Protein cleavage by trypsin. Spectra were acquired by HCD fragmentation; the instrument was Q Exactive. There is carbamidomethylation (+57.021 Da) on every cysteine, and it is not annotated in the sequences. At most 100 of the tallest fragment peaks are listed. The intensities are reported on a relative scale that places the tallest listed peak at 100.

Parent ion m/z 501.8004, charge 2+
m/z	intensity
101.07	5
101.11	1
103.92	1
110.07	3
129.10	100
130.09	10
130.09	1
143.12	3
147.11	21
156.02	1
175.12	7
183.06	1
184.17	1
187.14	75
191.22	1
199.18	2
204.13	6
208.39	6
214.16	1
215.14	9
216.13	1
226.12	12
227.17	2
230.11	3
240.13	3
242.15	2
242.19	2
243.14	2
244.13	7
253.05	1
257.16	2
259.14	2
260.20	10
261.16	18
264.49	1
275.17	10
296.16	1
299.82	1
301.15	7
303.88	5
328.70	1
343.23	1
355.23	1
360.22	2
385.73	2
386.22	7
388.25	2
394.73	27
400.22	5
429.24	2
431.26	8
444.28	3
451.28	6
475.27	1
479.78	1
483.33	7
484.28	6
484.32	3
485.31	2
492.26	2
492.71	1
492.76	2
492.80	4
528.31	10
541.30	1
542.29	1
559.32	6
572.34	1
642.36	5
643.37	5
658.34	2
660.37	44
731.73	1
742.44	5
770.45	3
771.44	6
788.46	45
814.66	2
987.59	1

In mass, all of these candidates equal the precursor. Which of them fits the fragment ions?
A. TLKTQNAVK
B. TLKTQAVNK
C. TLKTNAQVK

Best fit: B
Matched b and y ions by option: 12 for A, 16 for B and 9 for C.

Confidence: very high, 99%
Peak labels:
101.07: Q immonium
101.11: K immonium
129.10: y1-H2O+
130.09: y1-NH3+
147.11: y1+
187.14: a2+
215.14: b2+
216.13: y4++
230.11: internal TQ
242.19: internal LK
243.14: y2-H2O+
244.13: y2-NH3+
261.16: y2+
301.15: internal TQA
343.23: b3+
360.22: y3+
385.73: y7-H2O++
386.22: y7-NH3++
394.73: y7++
400.22: internal TQAV
429.24: internal KTQA
431.26: y4+
444.28: b4+
451.28: y8++
492.80: p-H2O++
542.29: y5-NH3+
559.32: y5+
572.34: b5+
642.36: y6-H2O+
643.37: b6+
660.37: y6+
742.44: b7+
770.45: y7-H2O+
771.44: y7-NH3+
788.46: y7+